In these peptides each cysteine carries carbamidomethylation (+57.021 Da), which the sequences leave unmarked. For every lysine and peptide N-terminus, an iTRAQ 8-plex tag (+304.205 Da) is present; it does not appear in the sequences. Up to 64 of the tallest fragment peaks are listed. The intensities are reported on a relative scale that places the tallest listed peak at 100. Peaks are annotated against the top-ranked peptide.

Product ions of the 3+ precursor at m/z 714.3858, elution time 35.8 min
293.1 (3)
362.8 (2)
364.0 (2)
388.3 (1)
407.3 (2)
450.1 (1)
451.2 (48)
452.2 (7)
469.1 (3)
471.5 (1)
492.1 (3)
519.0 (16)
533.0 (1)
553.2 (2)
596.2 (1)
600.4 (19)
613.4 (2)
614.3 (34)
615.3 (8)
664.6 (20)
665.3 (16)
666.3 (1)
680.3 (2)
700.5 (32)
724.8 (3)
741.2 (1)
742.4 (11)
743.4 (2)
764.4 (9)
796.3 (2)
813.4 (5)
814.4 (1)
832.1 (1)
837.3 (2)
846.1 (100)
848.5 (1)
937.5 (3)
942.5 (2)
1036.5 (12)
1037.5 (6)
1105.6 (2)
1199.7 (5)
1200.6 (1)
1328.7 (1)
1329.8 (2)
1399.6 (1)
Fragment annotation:
* 451.2 = y1 +K
* 614.3 = y2 +Y
* 742.4 = y3 +Q
* 813.4 = y4 +A
* 942.5 = y5 +E
* 1105.6 = y6 +Y
* 553.2 = y6(2+)
* 680.3 = b3 +DIF
* 937.5 = b5 +QE
* 469.1 = b5(2+)
* 1036.5 = b6 +V
* 519.0 = b6(2+)
* 1199.7 = b7 +Y
* 600.4 = b7(2+)
* 1328.7 = b8 +E
* 664.6 = b8(2+)
* 1399.6 = b9 +A
* 700.5 = b9(2+)
* 764.4 = b10(2+) +Q
* 846.1 = b11(2+) +Y
* 452.2 = y1+i
* 615.3 = y2+i
* 743.4 = y3+i
* 814.4 = y4+i
* 1037.5 = b6+i
* 1200.6 = b7+i
Match: DIFQEVYEAQYK, 0.99
PTMs: only the fixed ones | Formula: C85[13C]14H149N21[15N]2O29 | Monoisotopic mass: 2140.1302 Da | Matched intensity: 88% | Organism: Saccharomyces cerevisiae | Precursor neutral mass: 2140.136 Da

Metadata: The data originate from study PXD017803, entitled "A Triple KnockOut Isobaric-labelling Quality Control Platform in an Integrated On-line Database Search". Origin (species): Saccharomyces cerevisiae. The study presents a quality control platform for isobaric-tag (TMTpro) quantification built on a Triple Knock-Out yeast digest standard, in which knockout channels reveal ratio compression from ion interference. Labelled standard digests are acquired with different acquisition methods to compare interference and instrument performance. Proteins were digested with trypsin. Precursors were fragmented using CID. Fragment masses are of low resolution, good to about 0.5 m/z.